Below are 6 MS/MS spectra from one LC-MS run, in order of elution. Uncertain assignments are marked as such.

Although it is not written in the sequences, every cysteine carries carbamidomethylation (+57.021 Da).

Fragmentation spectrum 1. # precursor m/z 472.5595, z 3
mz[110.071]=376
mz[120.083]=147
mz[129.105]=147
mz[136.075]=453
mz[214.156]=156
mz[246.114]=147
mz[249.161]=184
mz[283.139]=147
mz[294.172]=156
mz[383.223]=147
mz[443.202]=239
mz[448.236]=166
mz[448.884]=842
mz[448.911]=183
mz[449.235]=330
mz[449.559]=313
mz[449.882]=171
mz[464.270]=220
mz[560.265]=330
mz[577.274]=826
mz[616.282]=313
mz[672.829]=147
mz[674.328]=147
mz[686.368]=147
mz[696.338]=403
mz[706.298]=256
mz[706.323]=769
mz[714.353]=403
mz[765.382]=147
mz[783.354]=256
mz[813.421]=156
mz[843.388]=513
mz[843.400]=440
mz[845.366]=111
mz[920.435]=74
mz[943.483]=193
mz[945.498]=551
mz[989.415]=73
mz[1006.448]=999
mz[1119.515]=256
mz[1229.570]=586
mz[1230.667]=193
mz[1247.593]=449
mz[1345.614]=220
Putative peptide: APQIYHEECLR
Conf.: 0.99
Could also be: none close
Precursor error: -6.8 ppm; Intensity explained: 50%; Backbone bonds with an ion: 8 of 10
Assigned peaks:
mz[110.071]=376 immonium H
mz[120.083]=147 unknown
mz[129.105]=147 unknown
mz[136.075]=453 immonium Y
mz[214.156]=156 unknown
mz[246.114]=147 unknown
mz[249.161]=184 unknown
mz[283.139]=147 unknown
mz[294.172]=156 unknown
mz[383.223]=147 unknown
mz[443.202]=239 unknown
mz[448.236]=166 y3
mz[448.884]=842 y10^3+
mz[448.911]=183 unknown
mz[449.235]=330 unknown
mz[449.559]=313 unknown
mz[449.882]=171 unknown
mz[464.270]=220 unknown
mz[560.265]=330 y8^2+
mz[577.274]=826 y4
mz[616.282]=313 unknown
mz[672.829]=147 y10^2+
mz[674.328]=147 unknown
mz[686.368]=147 unknown
mz[696.338]=403 unknown
mz[706.298]=256 unknown
mz[706.323]=769 y5
mz[714.353]=403 unknown
mz[765.382]=147 unknown
mz[783.354]=256 unknown
mz[813.421]=156 unknown
mz[843.388]=513 y6
mz[843.400]=440 unknown
mz[845.366]=111 unknown
mz[920.435]=74 unknown
mz[943.483]=193 unknown
mz[945.498]=551 unknown
mz[989.415]=73 y7-NH3
mz[1006.448]=999 y7
mz[1119.515]=256 y8
mz[1229.570]=586 y9-H2O
mz[1230.667]=193 unknown
mz[1247.593]=449 y9
mz[1345.614]=220 unknown

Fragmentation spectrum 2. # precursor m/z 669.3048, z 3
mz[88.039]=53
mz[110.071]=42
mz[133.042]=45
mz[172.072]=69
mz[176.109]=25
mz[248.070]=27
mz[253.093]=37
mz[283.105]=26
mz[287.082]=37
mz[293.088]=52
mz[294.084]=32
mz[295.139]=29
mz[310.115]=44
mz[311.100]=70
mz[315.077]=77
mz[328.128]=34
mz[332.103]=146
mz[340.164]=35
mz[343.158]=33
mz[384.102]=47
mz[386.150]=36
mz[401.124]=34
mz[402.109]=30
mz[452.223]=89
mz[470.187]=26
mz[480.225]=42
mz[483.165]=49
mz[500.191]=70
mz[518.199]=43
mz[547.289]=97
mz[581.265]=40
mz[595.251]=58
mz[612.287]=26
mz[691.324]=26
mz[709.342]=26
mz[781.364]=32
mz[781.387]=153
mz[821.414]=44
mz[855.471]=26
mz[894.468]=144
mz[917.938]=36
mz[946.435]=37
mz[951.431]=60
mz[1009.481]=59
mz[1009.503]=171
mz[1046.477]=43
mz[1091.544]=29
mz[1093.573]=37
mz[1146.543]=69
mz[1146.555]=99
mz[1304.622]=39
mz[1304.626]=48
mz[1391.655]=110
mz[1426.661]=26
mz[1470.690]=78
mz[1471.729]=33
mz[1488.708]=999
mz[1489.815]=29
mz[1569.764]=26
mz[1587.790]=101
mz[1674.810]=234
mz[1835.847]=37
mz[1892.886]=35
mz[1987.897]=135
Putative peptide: NGCSVPSGTHDLLSENYR
Conf.: 0.99
Could also be: none close
Precursor error: -1.7 ppm; Intensity explained: 67%; Backbone bonds with an ion: 13 of 17
Assigned peaks:
mz[88.039]=53 immonium D
mz[110.071]=42 immonium H
mz[133.042]=45 immonium C(cam)
mz[172.072]=69 b2
mz[176.109]=25 unknown
mz[248.070]=27 int CS
mz[253.093]=37 int HD
mz[283.105]=26 unknown
mz[287.082]=37 unknown
mz[293.088]=52 unknown
mz[294.084]=32 unknown
mz[295.139]=29 unknown
mz[310.115]=44 unknown
mz[311.100]=70 unknown
mz[315.077]=77 b3-NH3
mz[328.128]=34 unknown
mz[332.103]=146 b3
mz[340.164]=35 unknown
mz[343.158]=33 unknown
mz[384.102]=47 unknown
mz[386.150]=36 unknown
mz[401.124]=34 b4-H2O
mz[402.109]=30 b4-NH3
mz[452.223]=89 y3
mz[470.187]=26 unknown
mz[480.225]=42 unknown
mz[483.165]=49 unknown
mz[500.191]=70 b5-H2O
mz[518.199]=43 b5
mz[547.289]=97 unknown
mz[581.265]=40 y4
mz[595.251]=58 int PSGTHD
mz[612.287]=26 y16^3+
mz[691.324]=26 unknown
mz[709.342]=26 unknown
mz[781.364]=32 unknown
mz[781.387]=153 y6
mz[821.414]=44 unknown
mz[855.471]=26 unknown
mz[894.468]=144 y7
mz[917.938]=36 unknown
mz[946.435]=37 y17^2+
mz[951.431]=60 unknown
mz[1009.481]=59 unknown
mz[1009.503]=171 y8
mz[1046.477]=43 unknown
mz[1091.544]=29 unknown
mz[1093.573]=37 unknown
mz[1146.543]=69 unknown
mz[1146.555]=99 y9
mz[1304.622]=39 y11
mz[1304.626]=48 unknown
mz[1391.655]=110 y12
mz[1426.661]=26 unknown
mz[1470.690]=78 y13-H2O
mz[1471.729]=33 unknown
mz[1488.708]=999 y13
mz[1489.815]=29 unknown
mz[1569.764]=26 y14-H2O
mz[1587.790]=101 y14
mz[1674.810]=234 y15
mz[1835.847]=37 unknown
mz[1892.886]=35 unknown
mz[1987.897]=135 unknown

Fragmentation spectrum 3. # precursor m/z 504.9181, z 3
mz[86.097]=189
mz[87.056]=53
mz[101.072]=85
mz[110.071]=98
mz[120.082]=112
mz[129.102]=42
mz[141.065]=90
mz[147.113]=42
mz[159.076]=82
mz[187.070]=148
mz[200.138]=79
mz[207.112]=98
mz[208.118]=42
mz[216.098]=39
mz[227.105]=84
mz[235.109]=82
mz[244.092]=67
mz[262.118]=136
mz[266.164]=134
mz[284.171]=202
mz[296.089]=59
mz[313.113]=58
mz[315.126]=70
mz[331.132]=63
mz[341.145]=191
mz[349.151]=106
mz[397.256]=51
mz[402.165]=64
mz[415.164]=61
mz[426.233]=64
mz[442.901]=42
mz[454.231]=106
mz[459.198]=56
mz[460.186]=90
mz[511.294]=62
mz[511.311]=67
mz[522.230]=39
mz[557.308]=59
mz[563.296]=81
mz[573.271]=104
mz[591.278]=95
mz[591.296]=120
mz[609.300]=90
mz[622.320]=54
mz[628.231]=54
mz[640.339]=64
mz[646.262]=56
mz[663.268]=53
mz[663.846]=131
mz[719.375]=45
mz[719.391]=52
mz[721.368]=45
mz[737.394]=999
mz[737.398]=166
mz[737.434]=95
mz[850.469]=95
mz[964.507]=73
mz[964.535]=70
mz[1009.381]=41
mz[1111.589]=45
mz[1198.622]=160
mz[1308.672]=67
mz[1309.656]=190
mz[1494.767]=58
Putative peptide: ADQSFNLPENIHK
Conf.: 0.99
Could also be: none close
Precursor error: -2.9 ppm; Intensity explained: 70%; Backbone bonds with an ion: 12 of 12
Assigned peaks:
mz[86.097]=189 immonium L/I
mz[87.056]=53 immonium N
mz[101.072]=85 immonium Q
mz[110.071]=98 immonium H
mz[120.082]=112 immonium F
mz[129.102]=42 y1-H2O
mz[141.065]=90 unknown
mz[147.113]=42 y1
mz[159.076]=82 a2
mz[187.070]=148 b2
mz[200.138]=79 unknown
mz[207.112]=98 int SF-CO
mz[208.118]=42 unknown
mz[216.098]=39 int QS
mz[227.105]=84 int PE
mz[235.109]=82 int SF
mz[244.092]=67 int DQ
mz[262.118]=136 int FN
mz[266.164]=134 unknown
mz[284.171]=202 y2
mz[296.089]=59 unknown
mz[313.113]=58 unknown
mz[315.126]=70 b3
mz[331.132]=63 unknown
mz[341.145]=191 int PEN
mz[349.151]=106 int SFN
mz[397.256]=51 y3
mz[402.165]=64 b4
mz[415.164]=61 unknown
mz[426.233]=64 unknown
mz[442.901]=42 y11^3+
mz[454.231]=106 int NLPE
mz[459.198]=56 unknown
mz[460.186]=90 unknown
mz[511.294]=62 y4
mz[511.311]=67 unknown
mz[522.230]=39 unknown
mz[557.308]=59 unknown
mz[563.296]=81 unknown
mz[573.271]=104 unknown
mz[591.278]=95 unknown
mz[591.296]=120 y10-NH3^2+
mz[609.300]=90 unknown
mz[622.320]=54 y5-H2O
mz[628.231]=54 unknown
mz[640.339]=64 y5
mz[646.262]=56 unknown
mz[663.268]=53 b6
mz[663.846]=131 y11^2+
mz[719.375]=45 unknown
mz[719.391]=52 y6-H2O
mz[721.368]=45 y12^2+
mz[737.394]=999 y6
mz[737.398]=166 unknown
mz[737.434]=95 unknown
mz[850.469]=95 y7
mz[964.507]=73 unknown
mz[964.535]=70 y8
mz[1009.381]=41 unknown
mz[1111.589]=45 y9
mz[1198.622]=160 y10
mz[1308.672]=67 y11-H2O
mz[1309.656]=190 y11-NH3
mz[1494.767]=58 unknown

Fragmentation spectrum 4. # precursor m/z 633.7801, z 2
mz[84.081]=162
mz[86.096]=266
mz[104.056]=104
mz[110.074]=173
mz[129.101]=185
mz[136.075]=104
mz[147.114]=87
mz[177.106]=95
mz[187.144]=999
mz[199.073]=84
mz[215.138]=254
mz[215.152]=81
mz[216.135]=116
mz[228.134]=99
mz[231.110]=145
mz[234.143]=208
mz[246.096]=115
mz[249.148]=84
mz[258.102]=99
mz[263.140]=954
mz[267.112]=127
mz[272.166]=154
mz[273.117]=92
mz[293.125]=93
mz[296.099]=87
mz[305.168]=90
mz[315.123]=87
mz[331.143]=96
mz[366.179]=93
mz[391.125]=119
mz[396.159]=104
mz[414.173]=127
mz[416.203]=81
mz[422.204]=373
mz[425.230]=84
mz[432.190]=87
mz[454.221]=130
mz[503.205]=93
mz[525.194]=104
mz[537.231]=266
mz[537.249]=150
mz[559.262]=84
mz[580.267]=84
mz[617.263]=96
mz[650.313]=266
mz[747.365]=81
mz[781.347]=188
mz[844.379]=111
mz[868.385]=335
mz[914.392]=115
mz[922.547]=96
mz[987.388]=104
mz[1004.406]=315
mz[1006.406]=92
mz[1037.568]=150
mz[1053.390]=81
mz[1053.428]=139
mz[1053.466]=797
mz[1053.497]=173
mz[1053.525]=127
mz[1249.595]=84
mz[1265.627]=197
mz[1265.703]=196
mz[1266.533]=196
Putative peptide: unassigned

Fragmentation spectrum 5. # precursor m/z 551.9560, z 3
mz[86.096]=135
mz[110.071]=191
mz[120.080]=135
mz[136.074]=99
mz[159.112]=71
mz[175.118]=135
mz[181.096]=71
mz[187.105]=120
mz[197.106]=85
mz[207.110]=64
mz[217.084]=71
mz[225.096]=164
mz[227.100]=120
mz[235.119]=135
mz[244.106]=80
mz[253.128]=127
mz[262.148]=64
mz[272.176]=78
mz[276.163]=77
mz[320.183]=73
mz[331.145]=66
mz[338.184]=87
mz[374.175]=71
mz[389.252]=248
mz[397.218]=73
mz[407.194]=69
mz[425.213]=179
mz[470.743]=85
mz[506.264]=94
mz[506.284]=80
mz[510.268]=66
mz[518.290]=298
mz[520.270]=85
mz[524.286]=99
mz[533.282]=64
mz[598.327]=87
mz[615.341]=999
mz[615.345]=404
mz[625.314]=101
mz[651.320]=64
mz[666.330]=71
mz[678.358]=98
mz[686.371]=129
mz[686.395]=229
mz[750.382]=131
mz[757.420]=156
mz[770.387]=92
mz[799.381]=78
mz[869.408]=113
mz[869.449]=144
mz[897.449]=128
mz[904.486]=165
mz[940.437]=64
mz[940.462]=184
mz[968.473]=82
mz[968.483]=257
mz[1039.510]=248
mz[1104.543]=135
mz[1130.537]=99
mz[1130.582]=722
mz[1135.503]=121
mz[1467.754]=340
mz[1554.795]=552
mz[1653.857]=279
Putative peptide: VSLSHPEFAAPEITR
Conf.: 0.99
Could also be: none close
Precursor error: -3.7 ppm; Intensity explained: 63%; Backbone bonds with an ion: 11 of 14
Assigned peaks:
mz[86.096]=135 immonium L/I
mz[110.071]=191 immonium H
mz[120.080]=135 immonium F
mz[136.074]=99 unknown
mz[159.112]=71 a2
mz[175.118]=135 y1
mz[181.096]=71 unknown
mz[187.105]=120 b2
mz[197.106]=85 unknown
mz[207.110]=64 unknown
mz[217.084]=71 unknown
mz[225.096]=164 int SH
mz[227.100]=120 int PE
mz[235.119]=135 int HP
mz[244.106]=80 unknown
mz[253.128]=127 unknown
mz[262.148]=64 unknown
mz[272.176]=78 unknown
mz[276.163]=77 y2
mz[320.183]=73 unknown
mz[331.145]=66 unknown
mz[338.184]=87 int LSH
mz[374.175]=71 unknown
mz[389.252]=248 y3
mz[397.218]=73 unknown
mz[407.194]=69 unknown
mz[425.213]=179 int SLSH
mz[470.743]=85 unknown
mz[506.264]=94 b5-H2O
mz[506.284]=80 unknown
mz[510.268]=66 unknown
mz[518.290]=298 y4
mz[520.270]=85 b10^2+
mz[524.286]=99 b5
mz[533.282]=64 unknown
mz[598.327]=87 y5-NH3
mz[615.341]=999 unknown
mz[615.345]=404 y5
mz[625.314]=101 y11-H2O^2+
mz[651.320]=64 unknown
mz[666.330]=71 unknown
mz[678.358]=98 unknown
mz[686.371]=129 unknown
mz[686.395]=229 y6
mz[750.382]=131 b7
mz[757.420]=156 y7
mz[770.387]=92 unknown
mz[799.381]=78 unknown
mz[869.408]=113 unknown
mz[869.449]=144 a8
mz[897.449]=128 b8
mz[904.486]=165 y8
mz[940.437]=64 unknown
mz[940.462]=184 unknown
mz[968.473]=82 unknown
mz[968.483]=257 b9
mz[1039.510]=248 b10
mz[1104.543]=135 unknown
mz[1130.537]=99 unknown
mz[1130.582]=722 y10
mz[1135.503]=121 unknown
mz[1467.754]=340 y13
mz[1554.795]=552 y14
mz[1653.857]=279 p

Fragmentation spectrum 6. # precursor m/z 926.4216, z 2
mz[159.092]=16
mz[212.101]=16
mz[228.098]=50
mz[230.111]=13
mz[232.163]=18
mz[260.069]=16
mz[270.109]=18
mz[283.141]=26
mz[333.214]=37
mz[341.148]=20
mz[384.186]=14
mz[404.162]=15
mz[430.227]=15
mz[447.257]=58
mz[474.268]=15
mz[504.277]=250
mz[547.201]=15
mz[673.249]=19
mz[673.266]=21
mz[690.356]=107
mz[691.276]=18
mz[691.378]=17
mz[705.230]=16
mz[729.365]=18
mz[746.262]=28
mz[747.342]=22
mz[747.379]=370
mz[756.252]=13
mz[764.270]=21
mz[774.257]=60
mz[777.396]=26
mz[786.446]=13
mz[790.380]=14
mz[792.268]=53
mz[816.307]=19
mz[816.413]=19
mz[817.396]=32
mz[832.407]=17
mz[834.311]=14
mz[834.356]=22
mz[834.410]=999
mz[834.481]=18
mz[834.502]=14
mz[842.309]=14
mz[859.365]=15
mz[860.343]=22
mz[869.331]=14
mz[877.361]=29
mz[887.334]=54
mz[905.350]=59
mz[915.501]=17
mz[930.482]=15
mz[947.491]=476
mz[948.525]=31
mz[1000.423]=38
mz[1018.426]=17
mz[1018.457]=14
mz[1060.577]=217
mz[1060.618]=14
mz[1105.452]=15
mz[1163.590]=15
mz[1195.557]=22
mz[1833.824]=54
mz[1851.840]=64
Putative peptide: unassigned

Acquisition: Species: Schistosoma haematobium. First in-depth proteomic characterisation of Schistosoma haematobium extracts that interact with the host: adult excretory/secretory products, adult tegument, egg excretory/secretory products and soluble egg antigens. Adult ES, tegument and egg ES were fractionated by OFFGEL electrophoresis into 24 fractions per replicate, while soluble egg antigen samples were digested in solution; numbers of replicates differ between extracts. The sample: run type: fraction series; strain: Egyptian strain; extract: OFFGEL fraction, trypsin digest; fraction: 9. The sample was digested using trypsin. Tandem mass spectra were obtained on TripleTOF 5600.